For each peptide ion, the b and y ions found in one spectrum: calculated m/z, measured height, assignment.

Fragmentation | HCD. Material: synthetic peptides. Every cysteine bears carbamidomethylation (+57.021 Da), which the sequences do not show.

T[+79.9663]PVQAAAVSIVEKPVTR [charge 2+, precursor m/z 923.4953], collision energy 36
175.119	160	y1
279.074	40	b2
472.288	340	y4
514.809	60	y9++
577.238	40	b5
600.383	509	y5
729.425	200	y6
734.928	100	y14++
828.494	370	y7
832.988	70	y16++
941.578	260	y8
1028.610	979	y9
1127.678	410	y10
1198.715	589	y11
1269.753	500	y12
1340.790	569	y13
1468.848	999	y14

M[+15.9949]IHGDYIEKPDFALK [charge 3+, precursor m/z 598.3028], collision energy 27
147.113	280	y1
260.197	120	y2
261.127	110	b2
331.234	30	y3
345.695	110	y6++
367.152	30	b6++
398.186	160	b3
409.742	120	y7++
455.207	20	b4
474.263	30	y8++
478.302	200	y4
530.805	30	y9++
552.263	10	b9++
570.234	160	b5
600.790	10	b10++
612.337	220	y10++
658.303	180	b11++
669.851	20	y11++
690.382	939	y6
698.361	430	y12++
731.837	50	b12++
733.297	300	b6
766.891	999	y13++
818.477	130	y7
823.433	60	y14++
823.898	150	b14++
846.381	270	b7
947.520	160	y8
975.424	380	b8
1060.604	10	y9
1103.519	40	b9
1223.667	10	y10

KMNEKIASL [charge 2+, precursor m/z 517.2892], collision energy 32
132.102	416	y1
219.134	999	y2
260.143	117	b2
290.171	100	y3
372.707	67	b6++
374.186	83	b3
408.226	166	b7++
451.742	133	b8++
503.228	316	b4
531.350	183	y5
631.323	433	b5
660.393	117	y6
744.407	283	b6
774.436	383	y7
815.444	333	b7
902.476	100	b8
905.476	383	y8

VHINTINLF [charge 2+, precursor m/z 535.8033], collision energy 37
166.086	889	y1
237.135	949	b2
279.170	430	y2
350.219	729	b3
464.262	280	b4
565.309	999	b5
678.393	290	b6
792.436	559	b7
905.520	70	b8

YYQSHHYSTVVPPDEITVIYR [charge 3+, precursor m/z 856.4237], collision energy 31
175.119	90	y1
327.134	40	b2
338.182	30	y2
451.266	30	y3
455.193	40	b3
490.206	60	b7++
533.722	50	b8++
550.335	40	y4
553.298	120	y9++
584.246	130	b9++
601.824	999	y10++
633.781	50	b10++
651.382	110	y5
679.283	50	b5
764.466	90	y6
816.342	100	b6
893.509	110	y7
979.406	100	b7
1008.536	110	y8
1066.438	40	b8
1105.589	390	y9
1167.485	60	b9
1202.642	709	y10
1266.554	90	b10
1301.710	40	y11
1365.622	160	b11

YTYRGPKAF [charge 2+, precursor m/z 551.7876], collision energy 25
166.086	90	y1
237.123	310	y2
265.118	110	b2
365.218	10	y3
419.732	50	y7++
433.730	290	b7++
462.271	10	y4
469.248	999	b8++
470.256	80	y8++
519.293	30	y5
584.283	60	b4
641.304	40	b5
675.394	30	y6
738.357	20	b6
838.457	160	y7
866.452	320	b7
937.489	40	b8
939.505	70	y8

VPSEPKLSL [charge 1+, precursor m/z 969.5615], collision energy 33
197.128	70	b2
284.160	30	b3
332.218	20	y3
413.203	240	b4
460.313	80	y4
510.256	20	b5
557.366	999	y5
638.351	210	b6
686.408	50	y6
751.435	370	b7
773.440	70	y7
838.467	150	b8
870.493	180	y8

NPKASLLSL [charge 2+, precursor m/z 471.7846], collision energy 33
132.102	549	y1
212.103	40	b2
219.134	999	y2
340.198	60	b3
362.721	10	b7++
411.235	70	b4
498.267	100	b5
611.351	430	b6
724.435	270	b7
731.466	10	y7
811.467	70	b8

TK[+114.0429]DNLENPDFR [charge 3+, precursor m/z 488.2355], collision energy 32
175.119	110	y1
267.637	370	y4++
287.135	30	b4++
322.187	999	y2
344.193	70	b2
437.214	170	y3
459.220	70	b3
534.267	649	y4
573.263	300	b4
648.310	549	y5
686.347	360	b5
777.353	120	y6
815.389	70	b6

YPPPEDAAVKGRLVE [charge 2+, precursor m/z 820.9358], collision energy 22
261.123	290	b2
358.176	40	b3
573.336	30	y5
584.271	10	b5
641.333	10	b12++
642.351	20	y12++
690.878	999	y13++
697.875	20	b13++
699.298	60	b6
701.430	30	y6
739.404	440	y14++
747.409	140	b14++
800.499	10	y7
871.536	10	y8
940.441	10	b9
942.573	60	y9
1057.600	10	y10
1068.536	20	b10
1283.695	50	y12
1380.748	290	y13

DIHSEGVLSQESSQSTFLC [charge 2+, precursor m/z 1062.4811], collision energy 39
179.048	999	y1
229.118	30	b2
292.133	440	y2
366.177	480	b3
453.209	180	b4
582.252	190	b5
598.283	30	b11++
639.273	480	b6
738.342	639	b7
851.426	280	b8
938.458	90	b9
1066.516	70	b10
1195.559	120	b11
1282.591	30	b12
1369.623	20	b13